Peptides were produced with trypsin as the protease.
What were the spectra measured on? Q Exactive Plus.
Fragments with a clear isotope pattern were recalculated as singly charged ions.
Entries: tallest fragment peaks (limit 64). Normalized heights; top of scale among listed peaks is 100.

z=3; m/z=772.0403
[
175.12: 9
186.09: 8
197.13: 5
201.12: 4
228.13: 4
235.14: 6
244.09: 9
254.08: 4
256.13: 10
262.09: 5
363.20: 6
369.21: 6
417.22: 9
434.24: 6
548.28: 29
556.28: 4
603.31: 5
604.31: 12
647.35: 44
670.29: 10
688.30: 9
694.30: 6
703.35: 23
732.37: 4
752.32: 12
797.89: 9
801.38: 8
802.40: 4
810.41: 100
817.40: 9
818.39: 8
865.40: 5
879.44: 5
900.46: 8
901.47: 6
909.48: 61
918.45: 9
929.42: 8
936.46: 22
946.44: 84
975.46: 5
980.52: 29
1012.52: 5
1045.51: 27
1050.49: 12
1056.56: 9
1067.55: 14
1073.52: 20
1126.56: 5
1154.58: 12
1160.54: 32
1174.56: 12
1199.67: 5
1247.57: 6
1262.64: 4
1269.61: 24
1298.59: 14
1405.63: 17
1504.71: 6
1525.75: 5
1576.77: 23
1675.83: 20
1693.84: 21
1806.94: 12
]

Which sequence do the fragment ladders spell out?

Precursor (3+) at m/z 772.0403: neutral mass 2313.099 Da.

y series read C-terminus first; origin at water plus a proton (19.018):
y1 175.12: +156.10 = R
y3 363.20: +188.08 = maybe G + M, or S + T; order not shown
y4 434.24: +71.04 = A
y5 548.28: +114.04 = N
y6 647.35: +99.07 = V
y7 810.41: +163.06 = Y
y8 909.48: +99.07 = V
y9 980.52: +71.04 = A
y10 1067.55: +87.03 = S
y11 1154.58: +87.03 = S
y12 1269.61: +115.03 = D
What is left from the last y ion to MH+: 1044.50 = an unresolved gap

b ions in order from the N-terminus, measured from a proton (1.007):
b2 186.09: +185.08 = maybe A + N, or G + Q; order not shown
b? 703.35: +517.26 = an unresolved gap
b? 817.40: +114.05 = N
b? 946.44: +129.04 = E
b? 1045.51: +99.07 = V
b? 1160.54: +115.03 = D
b? 1247.57: +87.03 = S
b? 1405.63: +158.06 = maybe A + S, or G + T; order not shown
b? 1504.71: +99.08 = V

Together the steps give {185.08}{517.26}NEVDSSAVYVNA{188.08}R, with each open stretch written as its mass.

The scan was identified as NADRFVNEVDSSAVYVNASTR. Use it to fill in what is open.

185.08 Da is NA, whose residues add up to 185.080.
517.26 Da is DRFV, whose residues add up to 517.265.
188.08 Da is ST, whose residues add up to 188.080.
The whole peptide comes to 2313.099 Da, against 2313.099 measured.

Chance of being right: 0.99
Peak assignments:
810.41 y7
946.44 b8
909.48 y8
647.35 y6
1160.54 b10
548.28 y5
980.52 y9
1045.51 b9
1269.61 y12
703.35 b6
1405.63 b13
1067.55 y10
1154.58 y11
817.40 b7
175.12 y1
918.45 a8
244.09 int(NE)
186.09 b2
929.42 b8-NH3
434.24 y4
363.20 y3
1504.71 b14
1247.57 b11